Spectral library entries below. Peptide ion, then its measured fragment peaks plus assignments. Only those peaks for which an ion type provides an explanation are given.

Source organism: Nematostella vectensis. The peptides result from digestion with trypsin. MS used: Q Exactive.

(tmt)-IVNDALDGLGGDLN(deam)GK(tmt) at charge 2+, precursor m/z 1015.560
[
  230.169  71 <intact tag>
  315.258  19 <a1>
  329.145  2 <internal-VND>
  343.253  33 <b1>
  376.274  23 <y1>
  414.328  3 <a2>
  433.296  100 <y2>
  442.321  14 <b2>
  548.323  19 <y3>
  556.366  6 <b3>
  661.407  19 <y4>
  671.390  31 <b4>
  742.427  10 <b5>
  827.518  2 <a6>
  833.456  2 <y6>
  855.511  7 <b6>
  890.474  7 <y7>
  970.538  21 <b7>
  1027.554  4 <b8>
  1060.579  17 <y9>
  1112.649  2 <a9>
  1140.640  4 <b9>
  1175.609  3 <y10>
  1359.729  4 <y12>
  1369.713  6 <b12>
  1597.821  4 <b14>
]
Assignment confidence: very high, 99%

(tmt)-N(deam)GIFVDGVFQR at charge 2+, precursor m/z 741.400
[
  101.071  5 <imm(Q)>
  112.087  6 <imm(R-NH3)>
  120.081  29 <imm(F)>
  158.092  8 <y1-NH3>
  175.118  37 <y1>
  230.169  53 <intact tag>
  272.122  3 <internal-VDG>
  276.133  9 <internal-FQ>
  286.150  9 <y2-NH3>
  303.176  3 <y2>
  345.196  100 <b1>
  402.217  7 <b2>
  433.218  11 <y3-NH3>
  450.243  4 <y3>
  487.306  6 <a3>
  515.300  8 <b3>
  531.299  3 <y4-H2O>
  589.305  4 <y5-NH3>
  606.334  82 <y5>
  634.373  4 <a4>
  662.369  12 <b4>
  732.390  4 <precursor-H2O 2+>
  761.438  7 <b5>
  820.425  4 <y7>
  876.464  24 <b6>
  933.485  16 <b7>
  967.492  7 <y8>
  1004.552  6 <a8>
  1032.552  13 <b8>
  1137.601  61 <y10>
  1179.622  3 <b9>
]
Assignment confidence: very high, 99%